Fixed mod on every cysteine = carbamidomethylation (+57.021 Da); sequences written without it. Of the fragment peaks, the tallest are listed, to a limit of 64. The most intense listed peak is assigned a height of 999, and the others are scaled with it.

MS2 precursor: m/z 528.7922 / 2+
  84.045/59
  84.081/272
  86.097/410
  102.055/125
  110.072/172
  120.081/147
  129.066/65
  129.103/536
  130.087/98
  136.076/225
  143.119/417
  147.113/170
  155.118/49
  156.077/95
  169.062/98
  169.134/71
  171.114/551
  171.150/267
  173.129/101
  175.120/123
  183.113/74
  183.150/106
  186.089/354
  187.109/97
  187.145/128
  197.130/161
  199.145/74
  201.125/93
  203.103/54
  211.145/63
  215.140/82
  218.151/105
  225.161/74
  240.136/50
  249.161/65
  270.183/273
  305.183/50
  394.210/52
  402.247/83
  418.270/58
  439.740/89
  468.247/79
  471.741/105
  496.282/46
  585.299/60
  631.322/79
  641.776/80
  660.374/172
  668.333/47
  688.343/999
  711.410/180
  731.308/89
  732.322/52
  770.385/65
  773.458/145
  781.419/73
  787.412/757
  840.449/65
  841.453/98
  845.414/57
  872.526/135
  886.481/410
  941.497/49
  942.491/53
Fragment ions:
86.097 imm. L/I
143.119 a2
171.114 b2
171.150 internal VV-28
175.120 y1
199.145 internal VV
270.183 b3
394.210 y7^2
402.247 y3
631.322 y5
688.343 y6
770.385 y7-17
787.412 y7
886.481 y8
Assignment: AVVVGNDNLR
Estimated confidence: 99%
Modifications: none
Elemental formula: C44H77N15O15
Calculated mass: 1055.5724 Da
Precursor mass error: -2.4 ppm
Intensity explained: 45%
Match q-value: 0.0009
Taxon: Prevotella intermedia
Precursor neutral mass: 1055.570 Da
Likely interfering peptide: GQVLNQIASK, 2+, precursor 529.30. Ions: y1 147.113, b2 186.089, y3 305.183, y4 418.270, y6 660.374, y7 773.458, y8 872.526

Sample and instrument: Organism(s): Prevotella intermedia ATCC 25611 = DSM 20706. Sample details: strain: ATCC 25611; medium: brain-heart infusion and tryptic soy broth with hemin, vitamin K and cysteine; time: 24 h growth. The proteins had been digested by trypsin. Instrument: Orbitrap Fusion Lumos.